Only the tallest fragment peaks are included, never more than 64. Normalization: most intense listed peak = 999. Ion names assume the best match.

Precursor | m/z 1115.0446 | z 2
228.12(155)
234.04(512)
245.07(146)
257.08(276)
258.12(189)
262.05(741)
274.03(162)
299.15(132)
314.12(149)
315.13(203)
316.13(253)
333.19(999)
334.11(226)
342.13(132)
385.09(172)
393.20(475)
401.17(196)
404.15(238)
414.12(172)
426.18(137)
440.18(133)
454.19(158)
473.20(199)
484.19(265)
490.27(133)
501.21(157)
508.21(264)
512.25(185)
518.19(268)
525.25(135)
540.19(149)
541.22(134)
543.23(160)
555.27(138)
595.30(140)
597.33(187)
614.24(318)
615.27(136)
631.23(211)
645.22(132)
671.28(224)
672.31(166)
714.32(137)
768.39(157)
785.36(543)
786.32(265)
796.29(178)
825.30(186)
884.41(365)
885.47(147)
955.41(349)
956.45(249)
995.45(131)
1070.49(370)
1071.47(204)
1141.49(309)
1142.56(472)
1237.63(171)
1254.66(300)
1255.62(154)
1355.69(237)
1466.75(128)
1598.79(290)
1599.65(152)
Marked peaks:
y2-H2O 228.12
a2 234.04
b2-NH3 245.07
b2 262.05
b3-H2O 315.13
b3-NH3 316.13
b3 333.19
y3 393.20
b4 404.15
y4-H2O or a5 490.27
b5-NH3 501.21
y4 508.21
b5 518.19
b6-NH3 614.24
b6-NH3 iso1 615.27
b6 631.23
y5 671.28
y6-NH3 768.39
y6 785.36
y6 iso1 786.32
y7 884.41
y7 iso1 885.47
y8 955.41
y8 iso1 956.45
y9 1070.49
y10 1141.49
b11-NH3 1142.56
y11 1254.66
y11 iso1 1255.62
y12 1355.69
y14 1598.79
y14 iso1 1599.65
Proposed peptides: {"NFAANIDQTLADAVNYDFVK": "firm"}
PTMs: none | Calculated mass: 2228.0750 Da | Matched intensity: 65% | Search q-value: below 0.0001 | Taxon: Trichodesmium erythraeum | Neutral mass: 2228.075 Da | Residues the ladder does not order: N1-F2, D7-Q8, F18-K20

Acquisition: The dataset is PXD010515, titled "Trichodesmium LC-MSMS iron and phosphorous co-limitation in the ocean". Sample origin: Trichodesmium erythraeum IMS101. Recorded for this sample: strain: IMS101. For digestion, trypsin was used. Note that the instrument was Orbitrap Fusion. Low-resolution MS/MS; allow 0.5 m/z on fragment masses.